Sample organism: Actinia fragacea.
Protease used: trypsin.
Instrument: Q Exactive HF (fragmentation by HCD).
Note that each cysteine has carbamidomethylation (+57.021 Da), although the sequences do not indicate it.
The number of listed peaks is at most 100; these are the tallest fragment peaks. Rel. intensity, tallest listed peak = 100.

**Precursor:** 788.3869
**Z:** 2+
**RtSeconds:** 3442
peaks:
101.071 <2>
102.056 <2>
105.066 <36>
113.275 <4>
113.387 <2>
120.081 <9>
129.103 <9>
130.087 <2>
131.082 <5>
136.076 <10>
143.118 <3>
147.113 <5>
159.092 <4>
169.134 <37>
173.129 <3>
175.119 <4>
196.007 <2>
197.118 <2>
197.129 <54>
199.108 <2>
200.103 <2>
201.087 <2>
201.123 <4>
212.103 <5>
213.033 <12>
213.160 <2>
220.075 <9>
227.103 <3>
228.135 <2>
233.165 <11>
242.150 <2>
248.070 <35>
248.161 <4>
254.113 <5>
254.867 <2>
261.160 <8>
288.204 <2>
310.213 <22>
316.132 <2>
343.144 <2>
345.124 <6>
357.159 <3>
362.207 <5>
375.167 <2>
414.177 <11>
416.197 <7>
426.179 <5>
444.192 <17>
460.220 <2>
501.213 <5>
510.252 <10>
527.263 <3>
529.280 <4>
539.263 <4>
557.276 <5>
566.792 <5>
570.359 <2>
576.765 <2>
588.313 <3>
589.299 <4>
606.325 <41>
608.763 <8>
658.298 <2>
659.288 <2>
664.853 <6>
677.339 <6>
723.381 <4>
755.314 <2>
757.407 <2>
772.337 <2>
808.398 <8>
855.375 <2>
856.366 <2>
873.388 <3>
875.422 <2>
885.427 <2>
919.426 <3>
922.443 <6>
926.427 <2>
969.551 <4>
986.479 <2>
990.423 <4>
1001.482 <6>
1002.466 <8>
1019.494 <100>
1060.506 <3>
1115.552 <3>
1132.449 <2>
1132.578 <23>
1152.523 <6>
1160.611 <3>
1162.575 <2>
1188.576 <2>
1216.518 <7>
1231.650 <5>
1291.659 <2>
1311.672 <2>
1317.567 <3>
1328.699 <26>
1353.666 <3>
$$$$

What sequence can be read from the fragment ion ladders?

From precursor m/z 788.3869 and charge 2+, the neutral mass comes to 1574.759 Da.

The y series goes from the C-terminus, and its starting value is water plus a proton (19.018):
y1 147.113: +128.095 = K
y2 248.161: +101.048 = T
y3 362.207: +114.046 = N
y5 606.325: +244.118 = a gap (could be F + P, or L/I + M, in either order)
y? 808.398: +202.073 = a gap (could be A + M, or D + S, in either order)
y? 922.443: +114.045 = N
y? 1019.494: +97.051 = P
y? 1132.578: +113.084 = L/I
y? 1231.650: +99.072 = V
y? 1328.699: +97.049 = P
End of the y ladder to MH+: 247.07 = a gap (could be C(+57.02) + S, in either order)

b-ion ladder, read starting at the N-terminus, from a single proton (1.007):
b2 248.070: +247.063 = a gap (could be C(+57.02) + S, in either order)
b3 345.124: +97.054 = P
b4 444.192: +99.068 = V
b5 557.276: +113.084 = L/I

What the steps support is [gap 247.063]PVLPN[gap 202.073][gap 244.118]NTK; they leave the rest open. I and L are not distinguished.

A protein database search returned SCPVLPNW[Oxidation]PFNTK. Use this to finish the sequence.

SC[Carbamidomethyl] weighs 247.063, for the gap of 247.063.
W[Oxidation] weighs 202.074, for the gap of 202.073.
PF weighs 244.121, for the gap of 244.118.
Calculated mass 1574.755 Da; observed 1574.759 Da.

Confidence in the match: 90%
Marked peaks: {"y1+": 147.11, "y2+": 248.16, "y3+": 362.21, "y5+": 606.33, "y6+": 808.40, "y7+": 922.44, "y8+": 1019.49, "y8++": 510.25, "y9+": 1132.58, "y9++": 566.79, "y10+": 1231.65, "y11+": 1328.70, "y11++": 664.85, "b2+": 248.07, "b3+": 345.12, "b4+": 444.19, "b5+": 557.28, "y1-H2O+": 129.10, "y1-NH3+": 130.09, "y5-H2O+": 588.31, "y5-NH3+": 589.30, "y8-H2O+": 1001.48, "y8-NH3+": 1002.47, "y9-NH3+": 1115.55, "y11-NH3+": 1311.67, "b4-H2O+": 426.18, "b5-H2O+": 539.26, "a2+": 220.08, "a4+": 416.20, "a5+": 529.28, "internal PV-CO": 169.13, "internal PV": 197.13, "internal PN": 212.10, "internal VL": 213.16, "internal PVL": 310.21, "internal CPV": 357.16, "internal PNW[Oxidation]": 414.18, "internal PFNT": 460.22, "internal LPNW[Oxidation]": 527.26, "internal PNW[Oxidation]PF": 658.30, "internal PVLPNW[Oxidation]": 723.38, "internal PNW[Oxidation]PFN": 772.34, "immonium F": 120.08, "immonium W": 159.09}